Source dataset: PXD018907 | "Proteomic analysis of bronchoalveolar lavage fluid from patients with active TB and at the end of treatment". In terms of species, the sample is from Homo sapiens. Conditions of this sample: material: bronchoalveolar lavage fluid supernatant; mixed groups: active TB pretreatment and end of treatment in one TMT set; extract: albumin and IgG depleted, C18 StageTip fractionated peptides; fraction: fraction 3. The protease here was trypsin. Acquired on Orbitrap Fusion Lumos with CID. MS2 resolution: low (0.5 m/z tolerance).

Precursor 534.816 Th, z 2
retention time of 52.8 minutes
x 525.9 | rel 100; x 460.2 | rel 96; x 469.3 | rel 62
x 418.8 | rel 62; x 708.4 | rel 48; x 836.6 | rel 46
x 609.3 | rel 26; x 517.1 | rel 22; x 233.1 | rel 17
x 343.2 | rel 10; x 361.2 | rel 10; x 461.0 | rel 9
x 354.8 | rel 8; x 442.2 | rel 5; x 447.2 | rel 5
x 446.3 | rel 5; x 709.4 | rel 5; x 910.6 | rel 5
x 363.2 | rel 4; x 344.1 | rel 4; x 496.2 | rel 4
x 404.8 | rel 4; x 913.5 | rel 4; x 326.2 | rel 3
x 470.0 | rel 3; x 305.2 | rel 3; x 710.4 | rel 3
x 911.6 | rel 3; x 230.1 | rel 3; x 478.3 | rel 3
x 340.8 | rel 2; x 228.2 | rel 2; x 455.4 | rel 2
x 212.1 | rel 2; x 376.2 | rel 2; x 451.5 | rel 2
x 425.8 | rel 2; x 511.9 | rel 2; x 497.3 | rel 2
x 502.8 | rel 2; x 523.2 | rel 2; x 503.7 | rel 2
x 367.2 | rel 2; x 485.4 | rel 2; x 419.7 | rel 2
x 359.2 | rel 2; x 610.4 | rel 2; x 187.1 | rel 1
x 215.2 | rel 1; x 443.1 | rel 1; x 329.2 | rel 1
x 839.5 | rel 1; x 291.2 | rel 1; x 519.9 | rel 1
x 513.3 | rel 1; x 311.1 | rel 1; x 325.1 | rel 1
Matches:
1. [+229.1629]-HEIVQTL, probability 99%
Chemical formula: C45[13C]4H82N11[15N]O14 | Calculated monoisotopic mass: 1067.6178 Da | Bond coverage: 5 of 6 | From protein: Methanethiol oxidase (SELENBP1, Q13228) | Taxon: Homo sapiens | Precursor neutral mass: 1067.617 Da | Cleavage: one end was not made by the enzyme | Stretches of unproven order: H1-E2
Fragment ions: 233.1 = y2 | 361.2 = y3 | 460.2 = y4 | 496.2 = b2 | 609.3 = b3 | 708.4 = b4 | 836.6 = b5 | 418.8 = b5²⁺ | 469.3 = b6²⁺ | 343.2 = y3-H2O | 442.2 = y4-H2O | 478.3 = b2-H2O | 525.9 = precursor-H2O²⁺ | 497.3 = b2 iso1 | 610.4 = b3 iso1 | 709.4 = b4 iso1